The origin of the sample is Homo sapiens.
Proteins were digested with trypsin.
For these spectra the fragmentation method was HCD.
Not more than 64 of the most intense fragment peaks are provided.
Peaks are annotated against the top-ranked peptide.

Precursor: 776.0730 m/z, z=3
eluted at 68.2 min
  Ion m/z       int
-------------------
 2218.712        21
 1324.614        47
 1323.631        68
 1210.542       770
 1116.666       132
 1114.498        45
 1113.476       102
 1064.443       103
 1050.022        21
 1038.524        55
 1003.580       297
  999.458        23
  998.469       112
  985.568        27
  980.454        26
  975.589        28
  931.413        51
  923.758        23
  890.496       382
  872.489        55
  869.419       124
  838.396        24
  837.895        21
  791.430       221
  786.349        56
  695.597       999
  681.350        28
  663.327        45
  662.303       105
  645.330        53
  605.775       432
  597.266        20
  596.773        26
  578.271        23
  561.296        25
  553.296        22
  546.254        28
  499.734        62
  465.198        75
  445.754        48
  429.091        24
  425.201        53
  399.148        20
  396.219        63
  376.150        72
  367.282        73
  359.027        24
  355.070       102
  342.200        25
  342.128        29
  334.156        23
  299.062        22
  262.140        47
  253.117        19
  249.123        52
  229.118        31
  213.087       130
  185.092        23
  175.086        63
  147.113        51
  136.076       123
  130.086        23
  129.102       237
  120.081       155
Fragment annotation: {"y1": 147.113, "y2": 262.140, "y3": 425.201, "y4": 553.296, "y5": 681.350, "y7": 869.419, "y8": 998.469, "y8++": 499.734, "y9": 1113.476, "y10": 1210.542, "y10++": 605.775, "y11": 1323.631, "y18++": 1050.022, "b7": 791.430, "b7++": 396.219, "b8": 890.496, "b8++": 445.754, "b9": 1003.580, "b10": 1116.666, "y1-H2O": 129.102, "y1-NH3": 130.086, "y8-H2O": 980.454, "y10-H2O++": 596.773, "y10-NH3++": 597.266, "b8-H2O": 872.489, "b9-H2O": 985.568, "a9": 975.589, "internal-PD-CO": 185.092, "internal-PD": 213.087, "internal-VE": 229.118, "internal-FT": 249.123, "internal-PDE": 342.128, "internal-EVL": 342.200, "internal-PDEG": 399.148, "Imm-F": 120.081, "Imm-Y": 136.076}
Match: KVSFTVEVLLPDEGMQKYDK, near certain, 99%
Modifications: none; Monoisotopic mass: 2325.1926 Da; Error: +1.9 ppm; Share of listed intensity explained: 64%; Bond coverage: 13 of 19; Precursor neutral mass: 2325.197 Da